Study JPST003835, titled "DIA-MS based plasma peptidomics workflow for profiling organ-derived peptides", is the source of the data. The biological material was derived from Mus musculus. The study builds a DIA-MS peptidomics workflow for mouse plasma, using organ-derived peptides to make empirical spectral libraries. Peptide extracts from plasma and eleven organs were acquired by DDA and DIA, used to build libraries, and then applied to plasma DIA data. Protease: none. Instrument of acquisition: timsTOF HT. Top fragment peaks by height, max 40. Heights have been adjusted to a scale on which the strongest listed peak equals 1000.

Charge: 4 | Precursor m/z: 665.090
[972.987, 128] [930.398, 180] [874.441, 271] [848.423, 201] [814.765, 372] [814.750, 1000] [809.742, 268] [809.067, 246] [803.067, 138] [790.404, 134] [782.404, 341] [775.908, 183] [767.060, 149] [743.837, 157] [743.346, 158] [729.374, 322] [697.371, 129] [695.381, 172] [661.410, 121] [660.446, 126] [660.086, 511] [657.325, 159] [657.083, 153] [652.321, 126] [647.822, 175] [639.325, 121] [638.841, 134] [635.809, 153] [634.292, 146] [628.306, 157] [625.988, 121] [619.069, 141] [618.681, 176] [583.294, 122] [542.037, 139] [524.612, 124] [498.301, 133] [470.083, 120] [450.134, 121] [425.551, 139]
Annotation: b_16+++ (583.294); b_17+++ (625.988); y_6 (695.381); y_19+++ (729.374); y_7 (782.404); y_22+++ (814.750); b_16++ (874.441); y_17++ (972.987)
Putative IDs:
#1 SQGAQLKSYGQQKSQQQSSFSQVK [highly likely]
Mods: none | Intensity explained: 31% | Backbone bonds with an ion: 6 of 23 | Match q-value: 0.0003 | Precursor neutral mass: 2656.331 Da